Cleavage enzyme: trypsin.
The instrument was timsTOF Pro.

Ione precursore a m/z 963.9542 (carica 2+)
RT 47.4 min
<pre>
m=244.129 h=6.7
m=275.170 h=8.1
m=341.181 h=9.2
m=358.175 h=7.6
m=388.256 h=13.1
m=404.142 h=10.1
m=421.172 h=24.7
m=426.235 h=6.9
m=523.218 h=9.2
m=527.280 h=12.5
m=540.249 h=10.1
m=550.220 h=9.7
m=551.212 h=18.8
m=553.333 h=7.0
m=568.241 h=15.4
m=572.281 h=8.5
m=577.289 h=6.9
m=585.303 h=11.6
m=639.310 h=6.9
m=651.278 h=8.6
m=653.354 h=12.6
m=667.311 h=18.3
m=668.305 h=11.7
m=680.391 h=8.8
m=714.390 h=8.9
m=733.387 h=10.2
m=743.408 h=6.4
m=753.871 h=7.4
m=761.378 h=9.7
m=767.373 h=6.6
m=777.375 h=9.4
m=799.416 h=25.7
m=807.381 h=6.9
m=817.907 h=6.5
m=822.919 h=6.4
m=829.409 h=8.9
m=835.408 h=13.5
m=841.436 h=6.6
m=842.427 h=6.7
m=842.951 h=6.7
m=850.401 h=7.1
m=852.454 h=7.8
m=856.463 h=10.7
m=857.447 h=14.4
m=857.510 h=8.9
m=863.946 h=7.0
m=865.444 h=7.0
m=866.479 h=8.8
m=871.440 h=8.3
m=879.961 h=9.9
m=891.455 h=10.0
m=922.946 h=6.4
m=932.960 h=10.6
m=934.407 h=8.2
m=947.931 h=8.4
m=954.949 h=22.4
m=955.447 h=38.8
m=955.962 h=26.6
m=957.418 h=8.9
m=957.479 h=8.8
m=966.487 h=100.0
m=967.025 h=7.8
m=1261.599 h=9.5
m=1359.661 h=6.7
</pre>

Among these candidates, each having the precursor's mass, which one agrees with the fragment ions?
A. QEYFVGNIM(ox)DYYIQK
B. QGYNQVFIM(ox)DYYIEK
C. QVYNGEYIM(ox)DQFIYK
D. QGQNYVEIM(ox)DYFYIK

QEYFVGNIM(ox)DYYIQK, choice A. The b and y ions that match come to 10 for A, 0 for B, 1 for C and 2 for D.

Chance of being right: 99%
Peak annotations: 275.170 y2; 388.256 y3; 714.390 y5; 829.409 y6; 1359.661 y11; 753.871 y12^2; 835.408 y13^2; 421.172 b3; 568.241 b4; 667.311 b5; 404.142 b3-NH3; 551.212 b4-NH3; 540.249 a4; 954.949 parent-H2O^2; 955.447 parent-NH3^2